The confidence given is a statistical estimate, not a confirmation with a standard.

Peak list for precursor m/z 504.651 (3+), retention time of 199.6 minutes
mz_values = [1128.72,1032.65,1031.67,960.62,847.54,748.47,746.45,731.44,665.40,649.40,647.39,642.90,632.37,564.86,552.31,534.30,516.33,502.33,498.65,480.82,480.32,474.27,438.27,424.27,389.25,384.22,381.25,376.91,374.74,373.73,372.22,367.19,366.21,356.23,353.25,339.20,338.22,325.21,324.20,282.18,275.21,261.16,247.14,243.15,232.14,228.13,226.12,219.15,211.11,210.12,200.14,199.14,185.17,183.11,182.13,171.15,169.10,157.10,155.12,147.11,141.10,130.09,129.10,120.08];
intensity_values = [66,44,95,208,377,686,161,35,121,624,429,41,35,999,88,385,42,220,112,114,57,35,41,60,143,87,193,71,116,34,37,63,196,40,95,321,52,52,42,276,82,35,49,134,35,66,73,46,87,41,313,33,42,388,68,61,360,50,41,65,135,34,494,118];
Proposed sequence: QVGVPALVVFLNKK
Match probability: 99%
Other candidates: n/a
Mods: none
Formula: C72H122N18O17
Calculated monoisotopic mass: 1510.9235 Da
Explained intensity: 86%
Bond coverage: 11 of 13
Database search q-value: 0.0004
Stretches of unproven order: Q1-V2, G3-V4
Fragment assignments: y1 +K at 147.11, y2 +K at 275.21, y3 +N at 389.25, y4 +L at 502.33, y5 +F at 649.40, y5²⁺ at 325.21, y6 +V at 748.47, y6²⁺ at 374.74, y7 +V at 847.54, y7²⁺ at 424.27, y8 +L at 960.62, y8²⁺ at 480.82, y9 +A at 1031.67, y9²⁺ at 516.33, y10 +P at 1128.72, y10²⁺ at 564.86, y12²⁺ +GV at 642.90, b2 +QV at 228.13, b4 +GV at 384.22, b6 +PA at 552.31, b7 +L at 665.40, y1-H2O at 129.10, y1-NH3 at 130.09, y3-NH3 at 372.22, y5-NH3 at 632.37, y6-NH3 at 731.44, b2-H2O at 210.12, b2-NH3 at 211.11, b4-H2O at 366.21, b6-H2O at 534.30, b7-H2O at 647.39, b8-H2O at 746.45, a2 at 200.14, a4 at 356.23, precursor-H2O³⁺ at 498.65, internal-PA-CO at 141.10, internal-VG at 157.10, internal-PA at 169.10, internal-VV-CO at 171.15, internal-VV at 199.14, internal-VF-CO at 219.15, internal-NK at 243.15, internal-VF at 247.14, internal-FL at 261.16, internal-PAL at 282.18, internal-VPAL at 381.25, internal-VFLN at 474.27, internal-PALVV at 480.32, immonium F at 120.08

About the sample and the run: Digest: trypsin. The instrument in this experiment was Q Exactive; ions were fragmented by HCD.